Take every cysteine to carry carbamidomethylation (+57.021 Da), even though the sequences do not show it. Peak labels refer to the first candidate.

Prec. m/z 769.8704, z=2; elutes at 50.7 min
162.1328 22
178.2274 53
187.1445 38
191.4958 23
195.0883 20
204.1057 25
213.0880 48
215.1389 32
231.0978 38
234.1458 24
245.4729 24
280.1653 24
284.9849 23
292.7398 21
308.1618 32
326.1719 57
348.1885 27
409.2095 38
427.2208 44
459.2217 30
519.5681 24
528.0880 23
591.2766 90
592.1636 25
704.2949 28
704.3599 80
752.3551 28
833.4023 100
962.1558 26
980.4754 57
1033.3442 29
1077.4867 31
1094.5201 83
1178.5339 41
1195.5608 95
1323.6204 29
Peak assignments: 234.15 y2 +SK, 348.19 y3 +N, 591.28 y5 +NE, 704.36 y6 +I, 833.40 y7 +E, 980.48 y8 +F, 1094.52 y9 +N, 1195.56 y10 +T, 231.10 b2 +ET, 459.22 y4-H2O, 1077.49 y9-NH3, 1178.53 y10-NH3, 213.09 b2-H2O, 326.17 b3-H2O, 427.22 b4-H2O, 187.14 int TL-CO, 215.14 int TL
Best hit: ETLTNFEINENSK
Posterior probability: 99%
Alternative assignments: none found
Chemical formula: C65H103N17O26
Theoretical neutral mass: 1537.7260 Da
Mass error: +0.1 ppm
Backbone bonds with an ion: 9 of 12
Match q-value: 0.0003
Protein match: FPL domain-containing protein (PBANKA_1118200, A0A509AM47)
Taxon: Plasmodium berghei
Order not shown by the fragments: E1-T2, N9-E10, S12-K13

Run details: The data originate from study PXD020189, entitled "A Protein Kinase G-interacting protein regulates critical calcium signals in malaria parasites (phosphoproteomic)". Material from Plasmodium berghei ANKA was analysed. Proteins separated by SDS-PAGE, 180-220 kDa band excised, in-gel trypsin digestion, TiO2 then Fe-NTA phosphopeptide enrichment; nanoLC C18 90 min gradient, Orbitrap Fusion Lumos DDA with HCD. Sample conditions: strain: ANKA. The sample was digested using trypsin. MS used: Orbitrap Fusion Lumos.